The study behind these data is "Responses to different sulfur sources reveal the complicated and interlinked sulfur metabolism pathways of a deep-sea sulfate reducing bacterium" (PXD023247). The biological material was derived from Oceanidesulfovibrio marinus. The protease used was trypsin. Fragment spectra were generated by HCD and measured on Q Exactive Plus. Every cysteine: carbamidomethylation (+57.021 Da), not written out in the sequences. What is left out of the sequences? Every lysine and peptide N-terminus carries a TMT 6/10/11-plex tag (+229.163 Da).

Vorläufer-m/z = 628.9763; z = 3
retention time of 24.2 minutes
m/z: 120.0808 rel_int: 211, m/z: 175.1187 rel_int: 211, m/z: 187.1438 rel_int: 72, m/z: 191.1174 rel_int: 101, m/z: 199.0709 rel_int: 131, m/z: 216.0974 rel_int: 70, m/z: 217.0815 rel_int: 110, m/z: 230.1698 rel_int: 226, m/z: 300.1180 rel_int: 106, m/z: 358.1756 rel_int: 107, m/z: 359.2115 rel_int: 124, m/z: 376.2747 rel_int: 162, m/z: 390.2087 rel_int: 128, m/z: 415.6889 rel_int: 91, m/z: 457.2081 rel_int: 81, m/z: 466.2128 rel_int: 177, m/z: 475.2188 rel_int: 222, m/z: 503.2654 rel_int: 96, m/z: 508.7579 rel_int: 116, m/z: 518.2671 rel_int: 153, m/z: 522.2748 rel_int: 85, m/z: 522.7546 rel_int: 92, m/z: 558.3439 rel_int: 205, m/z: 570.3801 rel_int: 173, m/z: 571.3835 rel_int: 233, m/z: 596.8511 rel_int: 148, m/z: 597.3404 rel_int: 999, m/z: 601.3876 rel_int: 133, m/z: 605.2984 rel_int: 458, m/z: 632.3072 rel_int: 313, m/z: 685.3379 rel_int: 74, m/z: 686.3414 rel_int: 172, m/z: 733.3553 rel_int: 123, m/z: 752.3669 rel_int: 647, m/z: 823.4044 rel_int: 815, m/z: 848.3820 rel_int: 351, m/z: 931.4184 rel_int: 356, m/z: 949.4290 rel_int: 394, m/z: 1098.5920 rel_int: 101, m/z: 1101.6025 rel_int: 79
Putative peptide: DASETDTIAFSQSQR
Estimated probability: 99%
Explained intensity: 55%
Backbone bonds with an ion: 11 of 14
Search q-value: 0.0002
Peak labels:
175.1187 → y1
390.2087 → y3
518.2671 → y4
605.2984 → y5
752.3669 → y6
823.4044 → y7
503.2654 → b3
632.3072 → b4
733.3553 → b5
848.3820 → b6
949.4290 → b7
931.4184 → b7-H2O
199.0709 → SE-H2O internal
216.0974 → SQ internal
217.0815 → SE internal
120.0808 → immonium F
230.1698 → tag ion